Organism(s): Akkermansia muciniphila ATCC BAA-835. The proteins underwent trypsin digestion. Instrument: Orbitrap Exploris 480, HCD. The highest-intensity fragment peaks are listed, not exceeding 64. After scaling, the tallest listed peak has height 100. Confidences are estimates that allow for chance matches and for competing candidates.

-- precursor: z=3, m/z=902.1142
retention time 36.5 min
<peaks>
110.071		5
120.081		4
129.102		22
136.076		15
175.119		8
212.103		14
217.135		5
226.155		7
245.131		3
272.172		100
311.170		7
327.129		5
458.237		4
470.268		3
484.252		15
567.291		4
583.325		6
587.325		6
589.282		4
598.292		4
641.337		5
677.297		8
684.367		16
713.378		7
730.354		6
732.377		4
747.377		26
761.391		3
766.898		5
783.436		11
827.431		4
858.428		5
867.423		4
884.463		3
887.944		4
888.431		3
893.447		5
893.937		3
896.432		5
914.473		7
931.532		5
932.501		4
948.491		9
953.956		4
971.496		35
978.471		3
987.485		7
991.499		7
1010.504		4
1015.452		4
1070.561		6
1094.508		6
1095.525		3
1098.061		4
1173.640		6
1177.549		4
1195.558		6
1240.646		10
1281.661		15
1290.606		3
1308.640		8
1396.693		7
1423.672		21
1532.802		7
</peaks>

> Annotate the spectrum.
120.081 is immonium F; 136.076 is immonium Y; 175.119 is y1; 212.103 is int. PN; 217.135 is int. PF-28; 245.131 is int. PF; 272.172 is y2; 311.170 is b3-17; 327.129 is int. DPN; 470.268 is b5; 484.252 is y4; 567.291 is b6-17; 583.325 is y5; 589.282 is b11-18^2; 641.337 is y12^2; 677.297 is int. PFCTID; 684.367 is y6; 730.354 is b7-17; 747.377 is b7; 783.436 is y7; 867.423 is b16^2; 896.432 is precursor-17^3; 914.473 is y8; 971.496 is y9; 991.499 is b9; 1070.561 is y10; 1094.508 is b10; 1177.549 is b11-18; 1195.558 is b11; 1281.661 is y12; 1308.640 is b12; 1396.693 is y13; 1423.672 is b13

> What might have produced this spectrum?
KAQAANYPFCTIDPNVGMVTVPDPR [99%]

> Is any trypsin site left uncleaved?
Missed cleavages: 1; C-terminal to K1.

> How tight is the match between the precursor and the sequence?
The deviation from the calculated m/z of 902.1122 is +2.2 ppm.